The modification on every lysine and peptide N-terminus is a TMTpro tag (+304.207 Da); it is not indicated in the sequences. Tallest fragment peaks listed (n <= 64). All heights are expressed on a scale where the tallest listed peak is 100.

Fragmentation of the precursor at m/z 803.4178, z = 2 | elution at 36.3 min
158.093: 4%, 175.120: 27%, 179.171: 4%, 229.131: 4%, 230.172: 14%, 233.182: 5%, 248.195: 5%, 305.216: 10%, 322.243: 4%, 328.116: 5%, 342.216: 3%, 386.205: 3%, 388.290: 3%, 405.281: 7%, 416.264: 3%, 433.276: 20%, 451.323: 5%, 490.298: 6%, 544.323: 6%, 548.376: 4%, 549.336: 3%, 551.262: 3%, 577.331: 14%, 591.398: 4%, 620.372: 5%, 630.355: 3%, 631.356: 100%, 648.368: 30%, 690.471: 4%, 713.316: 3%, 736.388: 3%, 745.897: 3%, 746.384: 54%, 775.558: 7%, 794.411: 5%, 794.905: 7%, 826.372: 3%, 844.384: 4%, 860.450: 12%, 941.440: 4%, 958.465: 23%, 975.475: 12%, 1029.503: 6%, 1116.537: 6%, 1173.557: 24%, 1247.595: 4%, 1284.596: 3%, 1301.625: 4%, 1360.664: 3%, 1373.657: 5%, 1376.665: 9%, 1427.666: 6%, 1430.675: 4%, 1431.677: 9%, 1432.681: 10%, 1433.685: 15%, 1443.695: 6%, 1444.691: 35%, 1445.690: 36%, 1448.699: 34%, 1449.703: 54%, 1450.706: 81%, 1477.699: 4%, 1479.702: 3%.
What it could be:
  QGSAPDDSGAGLAR, 0.99
Mass error: +8.2 ppm; Bonds covered: 11 of 13; Organism: Mus musculus; Residues the ladder does not order: P5-D6, G9-A10
Fragment annotation: y1 175.120, y4 416.264, y6 544.323, y7 631.356, y8 746.384, y10 958.465, y11 1029.503, y12 1116.537, y13 1173.557, b1 433.276, b2 490.298, b3 577.331, b4 648.368, b6 860.450, b7 975.475, b11 1247.595, b12 1360.664, y1-NH3 158.093, y2-NH3 229.131, y3-NH3 342.216, y9-NH3 844.384, y10-NH3 941.440, b4-H2O 630.355, a1 405.281, a3 549.336, a4 620.372, p-H2O(2+) 794.411, p-NH3(2+) 794.905, int PDD 328.116, intact tag 305.216

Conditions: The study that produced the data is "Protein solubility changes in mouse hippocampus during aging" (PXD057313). The analysed material came from Mus musculus. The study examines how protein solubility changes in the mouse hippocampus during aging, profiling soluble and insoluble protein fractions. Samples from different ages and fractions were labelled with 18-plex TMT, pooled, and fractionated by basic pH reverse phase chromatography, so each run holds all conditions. The sample: run type: fraction series; material: hippocampus; fraction: 20. The peptides come from proteins digested with trypsin. The instrument in this experiment was Orbitrap Exploris 480; ions were fragmented by HCD.